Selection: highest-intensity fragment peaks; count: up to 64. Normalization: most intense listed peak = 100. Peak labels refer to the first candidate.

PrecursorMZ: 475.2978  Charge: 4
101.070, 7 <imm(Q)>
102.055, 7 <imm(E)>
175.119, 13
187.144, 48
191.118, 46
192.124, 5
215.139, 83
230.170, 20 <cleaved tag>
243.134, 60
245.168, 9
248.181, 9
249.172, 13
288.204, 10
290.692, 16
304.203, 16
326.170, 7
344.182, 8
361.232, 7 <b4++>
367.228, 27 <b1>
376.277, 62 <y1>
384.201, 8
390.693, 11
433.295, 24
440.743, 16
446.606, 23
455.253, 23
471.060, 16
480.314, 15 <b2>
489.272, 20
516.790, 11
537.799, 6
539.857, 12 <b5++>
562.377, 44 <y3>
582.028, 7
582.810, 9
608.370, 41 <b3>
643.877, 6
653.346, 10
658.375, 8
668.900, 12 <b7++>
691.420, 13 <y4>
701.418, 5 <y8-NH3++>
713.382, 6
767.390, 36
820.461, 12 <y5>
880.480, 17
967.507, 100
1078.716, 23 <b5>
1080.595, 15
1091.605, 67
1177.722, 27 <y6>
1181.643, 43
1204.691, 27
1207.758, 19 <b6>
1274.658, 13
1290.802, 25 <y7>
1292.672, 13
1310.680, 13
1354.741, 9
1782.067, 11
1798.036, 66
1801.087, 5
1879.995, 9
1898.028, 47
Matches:
1. (+229.16)-HLQLK(+229.16)EESVK(+229.16): near certain, 99%
PTMs: a TMT 6/10/11-plex tag on the N-terminus, a TMT 6/10/11-plex tag on K5 and a TMT 6/10/11-plex tag on K10
Chemical formula: C77[13C]12H151N18[15N]3O23
Calculated mass: 1897.1605 Da
Share of listed intensity explained: 27%
Bonds covered: 8 of 9
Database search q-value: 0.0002
Protein match: Atlastin-1 (Atl1, Q8BH66)
Taxon: Mus musculus

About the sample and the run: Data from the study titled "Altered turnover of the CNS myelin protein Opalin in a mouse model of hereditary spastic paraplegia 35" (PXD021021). Taxonomy: Mus musculus. Conditions of this sample: material: brain myelin; mixed conditions: wild type and FA2H knockout at 6, 13 and 17 months. The sample was digested using trypsin. Analysis was carried out on LTQ Orbitrap Velos. The peak lists were processed by MaxQuant, which moves fragments of known charge to their 1+ m/z.